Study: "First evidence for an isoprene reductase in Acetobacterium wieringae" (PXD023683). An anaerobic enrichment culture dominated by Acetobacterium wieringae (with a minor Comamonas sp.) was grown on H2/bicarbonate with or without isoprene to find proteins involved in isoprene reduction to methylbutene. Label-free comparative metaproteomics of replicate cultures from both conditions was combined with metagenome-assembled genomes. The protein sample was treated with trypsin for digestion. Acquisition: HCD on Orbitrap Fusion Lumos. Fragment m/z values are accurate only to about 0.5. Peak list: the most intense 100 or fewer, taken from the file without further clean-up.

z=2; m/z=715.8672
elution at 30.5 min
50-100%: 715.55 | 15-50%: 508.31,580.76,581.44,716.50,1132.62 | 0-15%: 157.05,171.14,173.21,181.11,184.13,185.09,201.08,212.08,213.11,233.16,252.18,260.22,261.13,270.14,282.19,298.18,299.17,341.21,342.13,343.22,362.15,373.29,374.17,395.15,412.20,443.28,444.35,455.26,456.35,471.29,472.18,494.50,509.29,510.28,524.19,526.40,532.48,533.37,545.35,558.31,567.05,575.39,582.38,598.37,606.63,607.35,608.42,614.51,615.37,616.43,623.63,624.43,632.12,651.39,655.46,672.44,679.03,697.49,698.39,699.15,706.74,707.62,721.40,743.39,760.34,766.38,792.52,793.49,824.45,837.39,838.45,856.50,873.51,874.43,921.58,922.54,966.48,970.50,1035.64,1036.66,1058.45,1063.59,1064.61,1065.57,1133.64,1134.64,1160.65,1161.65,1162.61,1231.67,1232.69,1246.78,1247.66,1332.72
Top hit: SPNPNEANYAILK, probability 0.99
PTMs: none
Calculated monoisotopic mass: 1429.7201 Da
Error: -0.2 ppm
Intensity explained: 22%
Observed mass: 1429.720 Da
Fragment ions: 157.05 (a(2)) | 185.09 (b(2)) | 260.22 (y(2)) | 282.19 (b(3)-NH3) | 299.17 (b(3)) | 373.29 (y(3)) | 444.35 (y(4)) | 510.28 (b(5)) | 567.05 (y(10)++) | 607.35 (y(5)) | 672.44 (y(12)++) | 721.40 (y(6)) | 792.52 (y(7)) | 793.49 (y(7) isotope) | 824.45 (b(8)) | 921.58 (y(8)) | 922.54 (y(8) isotope) | 970.50 (b(9)-NH3) | 1035.64 (y(9)) | 1036.66 (y(9) isotope) | 1058.45 (b(10)) | 1132.62 (y(10)) | 1133.64 (y(10) isotope) | 1246.78 (y(11)) | 1247.66 (y(11) isotope)